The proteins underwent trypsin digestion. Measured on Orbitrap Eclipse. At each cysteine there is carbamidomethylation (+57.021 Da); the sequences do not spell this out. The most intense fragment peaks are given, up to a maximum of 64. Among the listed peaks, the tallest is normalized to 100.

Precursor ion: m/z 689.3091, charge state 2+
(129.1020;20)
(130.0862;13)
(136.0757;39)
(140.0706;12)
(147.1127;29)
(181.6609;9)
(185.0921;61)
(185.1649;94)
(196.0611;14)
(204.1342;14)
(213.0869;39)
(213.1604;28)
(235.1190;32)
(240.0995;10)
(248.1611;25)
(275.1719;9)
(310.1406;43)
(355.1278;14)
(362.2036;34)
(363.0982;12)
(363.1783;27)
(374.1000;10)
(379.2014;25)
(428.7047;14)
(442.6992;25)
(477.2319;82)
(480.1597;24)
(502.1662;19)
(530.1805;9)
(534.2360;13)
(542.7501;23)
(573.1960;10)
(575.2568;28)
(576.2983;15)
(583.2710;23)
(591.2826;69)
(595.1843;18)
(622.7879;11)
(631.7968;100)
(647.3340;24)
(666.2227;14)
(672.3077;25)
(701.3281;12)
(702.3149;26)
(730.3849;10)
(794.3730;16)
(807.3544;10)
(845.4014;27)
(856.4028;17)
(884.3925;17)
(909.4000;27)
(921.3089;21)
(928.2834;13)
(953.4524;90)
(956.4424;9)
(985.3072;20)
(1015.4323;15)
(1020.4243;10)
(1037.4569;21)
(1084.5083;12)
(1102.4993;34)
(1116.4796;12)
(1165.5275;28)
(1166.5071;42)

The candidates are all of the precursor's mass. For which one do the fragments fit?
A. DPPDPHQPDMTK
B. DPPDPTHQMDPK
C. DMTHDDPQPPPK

Best fit: A
Matched fragment ions of the b and y series: 15 for A, 10 for B and 2 for C.

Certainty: secure
Marked peaks:
129.1020,y_1-H2O
130.0862,y_1-NH3
147.1127,y_1
185.0921,a_2
213.0869,b_2
235.1190,internal PH
248.1611,y_2
310.1406,b_3
363.1783,internal PHQ
379.2014,y_3
428.7047,y_7^2
442.6992,b_8^2
477.2319,y_8^2
575.2568,internal PDPHQ
583.2710,y_10^2
591.2826,y_5
622.7879,y_11-H2O^2
631.7968,y_11^2
672.3077,internal PPDPHQ
701.3281,y_6-H2O
702.3149,y_6-NH3
856.4028,y_7
884.3925,b_8
953.4524,y_8
1165.5275,y_10